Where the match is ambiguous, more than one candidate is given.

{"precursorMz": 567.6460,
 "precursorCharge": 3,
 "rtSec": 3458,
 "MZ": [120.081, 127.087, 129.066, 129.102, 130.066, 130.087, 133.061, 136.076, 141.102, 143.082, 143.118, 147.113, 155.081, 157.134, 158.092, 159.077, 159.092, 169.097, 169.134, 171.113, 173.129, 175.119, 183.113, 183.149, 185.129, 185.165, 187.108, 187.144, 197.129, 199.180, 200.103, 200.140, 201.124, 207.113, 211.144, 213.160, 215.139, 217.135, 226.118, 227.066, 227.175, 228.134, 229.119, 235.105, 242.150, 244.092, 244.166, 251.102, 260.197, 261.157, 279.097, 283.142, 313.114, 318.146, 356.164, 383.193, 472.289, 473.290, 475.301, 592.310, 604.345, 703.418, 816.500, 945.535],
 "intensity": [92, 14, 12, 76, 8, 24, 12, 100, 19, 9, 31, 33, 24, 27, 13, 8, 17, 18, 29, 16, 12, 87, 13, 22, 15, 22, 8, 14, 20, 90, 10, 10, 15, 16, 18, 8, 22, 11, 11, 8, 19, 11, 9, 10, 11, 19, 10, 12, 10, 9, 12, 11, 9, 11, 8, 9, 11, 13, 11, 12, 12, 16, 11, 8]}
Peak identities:
199.18	a2+
175.12	y1+
227.18	b2+
703.42	y6+
158.09	y1-NH3+
604.35	y5+
475.30	y4+
816.50	y7+
945.54	y8+
Sequence: LIDQSAQEIVETAKR 99%
PTMs: none
Molecular formula: C72H125N21O26
Calculated mass: 1699.9105 Da
Share of listed intensity explained: 21%
Cleavages seen: 7 of 14
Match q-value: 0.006
Residues the ladder does not order: D3-Q7, T12-K14

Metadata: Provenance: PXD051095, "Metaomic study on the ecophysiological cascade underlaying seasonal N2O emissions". Sample details: organism: wastewater treatment plant microbial community; extract: total protein, tryptic peptides. Enzyme: trypsin. Acquisition: HCD on Q Exactive Plus.